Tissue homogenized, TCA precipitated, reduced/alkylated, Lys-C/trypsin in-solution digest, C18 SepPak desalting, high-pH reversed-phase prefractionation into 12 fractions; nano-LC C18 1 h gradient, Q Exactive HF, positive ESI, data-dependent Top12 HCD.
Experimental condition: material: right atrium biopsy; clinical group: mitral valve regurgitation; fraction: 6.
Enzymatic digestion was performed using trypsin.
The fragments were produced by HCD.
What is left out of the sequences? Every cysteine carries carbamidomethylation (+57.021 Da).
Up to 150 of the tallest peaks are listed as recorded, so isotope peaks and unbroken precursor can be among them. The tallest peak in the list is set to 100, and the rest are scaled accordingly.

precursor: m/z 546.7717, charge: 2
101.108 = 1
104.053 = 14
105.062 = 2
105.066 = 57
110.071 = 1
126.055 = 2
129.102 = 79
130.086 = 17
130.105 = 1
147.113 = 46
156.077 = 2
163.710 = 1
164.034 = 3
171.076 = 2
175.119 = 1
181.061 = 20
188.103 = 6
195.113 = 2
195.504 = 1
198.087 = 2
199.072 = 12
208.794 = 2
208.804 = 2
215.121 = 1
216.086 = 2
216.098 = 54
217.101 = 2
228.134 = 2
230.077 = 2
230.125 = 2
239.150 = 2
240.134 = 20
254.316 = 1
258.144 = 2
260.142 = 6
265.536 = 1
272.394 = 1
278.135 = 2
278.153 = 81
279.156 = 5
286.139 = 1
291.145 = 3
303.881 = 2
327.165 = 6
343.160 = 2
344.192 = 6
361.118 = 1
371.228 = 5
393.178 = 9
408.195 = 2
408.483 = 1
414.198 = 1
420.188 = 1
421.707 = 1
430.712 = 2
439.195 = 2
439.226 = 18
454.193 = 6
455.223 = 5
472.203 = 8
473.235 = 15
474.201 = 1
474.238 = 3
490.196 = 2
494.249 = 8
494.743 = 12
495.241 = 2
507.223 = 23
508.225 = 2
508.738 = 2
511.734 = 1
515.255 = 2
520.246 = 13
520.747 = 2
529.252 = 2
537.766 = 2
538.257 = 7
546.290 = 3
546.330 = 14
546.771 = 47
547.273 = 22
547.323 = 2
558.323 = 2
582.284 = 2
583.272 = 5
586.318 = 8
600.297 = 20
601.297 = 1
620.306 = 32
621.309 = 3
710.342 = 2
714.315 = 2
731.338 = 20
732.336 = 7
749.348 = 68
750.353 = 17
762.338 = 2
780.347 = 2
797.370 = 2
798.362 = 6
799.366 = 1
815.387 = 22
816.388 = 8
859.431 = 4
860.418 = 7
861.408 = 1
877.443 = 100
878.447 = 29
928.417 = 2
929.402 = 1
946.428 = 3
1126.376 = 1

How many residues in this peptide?
Peptide length = 9 residues.

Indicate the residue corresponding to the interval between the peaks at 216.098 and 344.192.
gap=128.094; residue=lysine (K); residue mass=128.095

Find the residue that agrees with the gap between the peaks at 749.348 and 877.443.
The step is 128.095; lysine (K) has residue mass 128.095 and matches it.

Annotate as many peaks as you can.
147.113 y1
278.153 y2
393.178 y3
507.223 y4
620.306 y5
749.348 y6
877.443 y7
439.226 y7(2+)
216.098 b2
344.192 b3
473.235 b4
586.318 b5
815.387 b7
408.195 b7(2+)
946.428 b8
129.102 y1-H2O
130.086 y1-NH3
260.142 y2-H2O
490.196 y4-NH3
731.338 y6-H2O
859.431 y7-H2O
860.418 y7-NH3
430.712 y7-NH3(2+)
494.249 y8-H2O(2+)
494.743 y8-NH3(2+)
198.087 b2-H2O
199.072 b2-NH3
327.165 b3-NH3
455.223 b4-H2O
797.370 b7-H2O
798.362 b7-NH3
928.417 b8-H2O
929.402 b8-NH3
188.103 a2
558.323 a5
537.766 precursor-H2O(2+)
538.257 precursor-NH3(2+)
546.771 precursor(2+)
228.134 IN internal
230.077 ND internal
240.134 KE-H2O internal
258.144 KE internal
343.160 IND internal
361.118 NDM internal
371.228 KEI internal
472.203 EIND internal
474.201 INDM internal
101.108 imm K
104.053 imm M
130.105 y1-H2O M+1
217.101 b2 M+1
279.156 y2 M+1
474.238 b4 M+1
495.241 y8-NH3(2+) M+1
508.225 y4 M+1
547.273 precursor(2+) M+1
621.309 y5 M+1
732.336 y6-H2O M+1
750.353 y6 M+1
799.366 b7-NH3 M+1
816.388 b7 M+1
878.447 y7 M+1

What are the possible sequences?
{"SQKEINDMK": "confident"}